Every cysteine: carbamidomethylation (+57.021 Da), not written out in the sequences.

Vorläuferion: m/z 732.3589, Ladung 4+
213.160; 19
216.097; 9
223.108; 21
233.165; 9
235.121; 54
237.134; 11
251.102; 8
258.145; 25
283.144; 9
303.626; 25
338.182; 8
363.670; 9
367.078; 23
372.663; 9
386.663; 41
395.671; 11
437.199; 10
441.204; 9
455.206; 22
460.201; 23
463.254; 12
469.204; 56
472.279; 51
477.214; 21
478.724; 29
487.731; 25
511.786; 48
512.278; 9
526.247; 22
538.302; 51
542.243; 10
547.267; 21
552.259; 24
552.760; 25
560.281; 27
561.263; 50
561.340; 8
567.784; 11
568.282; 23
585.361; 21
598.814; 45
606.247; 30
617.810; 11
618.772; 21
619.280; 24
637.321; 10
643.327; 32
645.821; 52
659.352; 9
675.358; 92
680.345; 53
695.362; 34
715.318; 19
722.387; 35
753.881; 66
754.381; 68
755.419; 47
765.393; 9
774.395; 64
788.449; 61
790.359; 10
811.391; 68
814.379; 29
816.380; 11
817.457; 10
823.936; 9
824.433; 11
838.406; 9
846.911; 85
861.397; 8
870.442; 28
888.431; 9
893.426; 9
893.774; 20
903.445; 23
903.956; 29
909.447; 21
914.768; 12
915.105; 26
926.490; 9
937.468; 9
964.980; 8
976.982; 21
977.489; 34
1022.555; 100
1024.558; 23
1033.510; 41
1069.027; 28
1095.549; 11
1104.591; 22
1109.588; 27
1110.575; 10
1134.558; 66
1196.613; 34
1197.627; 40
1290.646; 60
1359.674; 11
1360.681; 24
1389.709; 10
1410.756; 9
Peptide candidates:
  ALPHSHM(+15.99)PSFLADFYSSPHLHSLYR (99%)
Chemical formula: C135H192N36O36S
Theoretical neutral mass: 2925.4021 Da
Source protein: AT-rich interactive domain-containing protein 5B (ARID5B, Q14865)
Residues: 818-842
Precursor neutral mass: 2925.406 Da
Order not shown by the fragments: A1-L2, P3-H6, P8-S9, S22-L23, Y24-R25
Fragment matches:
mz,ion
338.182,y(2)
463.254,y(7)++
478.724,b(9)-H2O++
487.731,b(9)++
511.786,y(8)++
538.302,y(4)
552.259,b(10)-H2O++
552.760,b(10)-H2O++ iso1
561.263,b(10)++
598.814,y(10)++
606.247,int. PHSHM(+15.99)
617.810,b(11)++
643.327,b(6)
675.358,y(5)
680.345,y(11)++
753.881,y(12)++
754.381,y(12)++ iso1
788.449,y(6)
790.359,b(7)
811.391,y(13)++
838.406,y(14)-NH3++
846.911,y(14)++
903.445,y(15)++
914.768,y(23)+++
915.105,y(23)+++ iso1
976.982,y(16)++
977.489,y(16)++ iso1
1022.555,y(8)
1069.027,y(18)++
1109.588,y(9)
1196.613,y(10)
1359.674,y(11)

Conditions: This sample is of Homo sapiens origin. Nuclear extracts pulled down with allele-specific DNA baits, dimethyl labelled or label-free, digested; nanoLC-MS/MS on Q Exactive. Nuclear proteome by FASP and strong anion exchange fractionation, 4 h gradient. Sample conditions: strain: COLO320. The sample was digested using trypsin. The spectra were recorded with HCD fragmentation.